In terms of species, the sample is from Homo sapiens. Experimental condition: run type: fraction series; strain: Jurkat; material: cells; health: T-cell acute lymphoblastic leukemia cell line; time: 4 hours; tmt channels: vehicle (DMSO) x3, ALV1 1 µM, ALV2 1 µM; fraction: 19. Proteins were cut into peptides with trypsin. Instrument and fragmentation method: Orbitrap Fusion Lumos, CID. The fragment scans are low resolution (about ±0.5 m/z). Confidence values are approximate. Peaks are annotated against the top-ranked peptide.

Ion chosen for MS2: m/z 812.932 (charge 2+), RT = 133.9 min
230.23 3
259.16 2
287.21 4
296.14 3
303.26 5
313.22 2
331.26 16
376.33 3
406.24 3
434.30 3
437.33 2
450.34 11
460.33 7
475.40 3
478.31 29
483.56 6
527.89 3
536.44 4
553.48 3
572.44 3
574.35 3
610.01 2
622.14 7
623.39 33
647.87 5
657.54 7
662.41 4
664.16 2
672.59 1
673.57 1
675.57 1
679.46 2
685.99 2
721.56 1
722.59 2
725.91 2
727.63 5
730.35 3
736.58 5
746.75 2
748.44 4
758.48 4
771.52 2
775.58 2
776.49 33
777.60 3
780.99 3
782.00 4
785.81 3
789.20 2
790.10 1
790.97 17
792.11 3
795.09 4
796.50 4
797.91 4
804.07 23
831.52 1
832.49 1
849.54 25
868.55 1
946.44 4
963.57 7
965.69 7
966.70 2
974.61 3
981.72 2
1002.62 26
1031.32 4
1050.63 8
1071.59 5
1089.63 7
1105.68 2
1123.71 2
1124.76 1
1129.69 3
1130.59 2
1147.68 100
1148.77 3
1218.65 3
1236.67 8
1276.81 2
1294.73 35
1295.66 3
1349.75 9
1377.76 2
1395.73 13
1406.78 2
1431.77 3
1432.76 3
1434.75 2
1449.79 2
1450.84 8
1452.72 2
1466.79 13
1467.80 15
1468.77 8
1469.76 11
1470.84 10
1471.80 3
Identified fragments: 1147.68 [y10], 1294.73 [y11], 623.39 [y5], 776.49 [b5], 478.31 [b2], 1002.62 [b7], 849.54 [y7], 804.07 [precursor-H2O^2], 331.26 [b1], 450.34 [a2], 1349.75 [b10], 1236.67 [b9], 1450.84 [b11], 1050.63 [y9], 1089.63 [b8], 963.57 [y8], 460.33 [b2-H2O], 303.26 [a1], 647.87 [y11^2], 1071.59 [b8-H2O], 662.41 [b4], 536.44 [y4], 946.44 [y8-NH3], 748.44 [a5], 758.48 [b5-H2O], 1148.77 [y10 isotope], 1295.66 [y11 isotope], 1218.65 [b9-H2O], 574.35 [y10^2], 1129.69 [y10-H2O], 777.60 [b5 isotope], 974.61 [a7], 259.16 [y2-NH3], 831.52 [y7-H2O]
Ranked matches:
1. (tmt)-TFPSNPESFITR 99%
PTMs: a TMT 6/10/11-plex tag on the N-terminus | Bond coverage: 10 of 11 | Source protein: Nuclear receptor coactivator 3 (NCOA3, Q9Y6Q9) | Location: 259-270 | Observed mass: 1623.849 Da | Residues whose order the peaks leave open: P6-E7